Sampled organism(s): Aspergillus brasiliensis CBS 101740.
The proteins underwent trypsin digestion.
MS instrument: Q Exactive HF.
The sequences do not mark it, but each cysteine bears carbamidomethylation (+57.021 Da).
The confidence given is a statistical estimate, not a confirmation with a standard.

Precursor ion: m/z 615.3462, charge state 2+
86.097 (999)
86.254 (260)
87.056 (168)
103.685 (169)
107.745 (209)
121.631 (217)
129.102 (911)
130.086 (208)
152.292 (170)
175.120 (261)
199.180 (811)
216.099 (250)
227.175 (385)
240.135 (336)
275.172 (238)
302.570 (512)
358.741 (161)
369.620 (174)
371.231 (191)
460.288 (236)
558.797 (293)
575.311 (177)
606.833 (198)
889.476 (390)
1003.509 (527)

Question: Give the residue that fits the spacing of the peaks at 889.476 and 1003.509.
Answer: The gap amounts to 114.033; the matching residue is asparagine (N) at residue mass 114.043.

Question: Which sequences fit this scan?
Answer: LLNTNVDGKQK
Conf.: 99%

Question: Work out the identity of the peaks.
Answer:
- 86.097: L/I immonium
- 87.056: N immonium
- 129.102: y1-H2O
- 130.086: y1-NH3
- 199.180: a2
- 216.099: internal NT
- 227.175: b2
- 275.172: y2
- 460.288: y4
- 558.797: y10 2+
- 575.311: y5
- 606.833: parent-NH3 2+
- 889.476: y8
- 1003.509: y9